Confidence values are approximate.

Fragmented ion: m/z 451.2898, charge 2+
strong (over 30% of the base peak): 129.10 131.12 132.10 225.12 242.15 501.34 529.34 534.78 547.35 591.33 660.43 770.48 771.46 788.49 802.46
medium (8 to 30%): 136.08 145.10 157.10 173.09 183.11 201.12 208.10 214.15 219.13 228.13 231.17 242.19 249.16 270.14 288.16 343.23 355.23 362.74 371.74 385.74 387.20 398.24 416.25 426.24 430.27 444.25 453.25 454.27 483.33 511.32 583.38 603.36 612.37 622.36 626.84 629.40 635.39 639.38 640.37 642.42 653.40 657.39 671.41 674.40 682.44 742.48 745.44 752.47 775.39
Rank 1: IQLKTSVI
Match confidence: almost certain, 99%
Molecular formula: C41H76N10O12
Precursor error: +0.7 ppm
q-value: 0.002
Observed mass: 900.565 Da
Stretches of unproven order: T5-S6
Peak assignments:
  132.10 y1
  214.15 a2
  225.12 b2-17
  231.17 y2
  242.15 b2
  242.19 int. LK
  270.14 int. TSV-18
  288.16 int. TSV
  343.23 int. LKT
  355.23 b3
  385.74 b7^2+
  416.25 int. KTSV
  430.27 int. LKTS
  483.33 b4
  529.34 y5-18
  547.35 y5
  642.42 y6-18
  653.40 b6-18
  660.43 y6
  671.41 b6
  742.48 a7
  752.47 b7-18
  770.48 b7
  771.46 y7-17
  788.49 y7

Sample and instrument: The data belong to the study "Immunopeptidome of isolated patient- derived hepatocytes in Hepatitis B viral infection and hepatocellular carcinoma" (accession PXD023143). The analysed material came from Homo sapiens. Sample details: extract: HLA-I bound peptides (immunoprecipitation). Protease: none. The mass spectrometer used was Orbitrap Fusion Lumos, with HCD as the fragmentation method.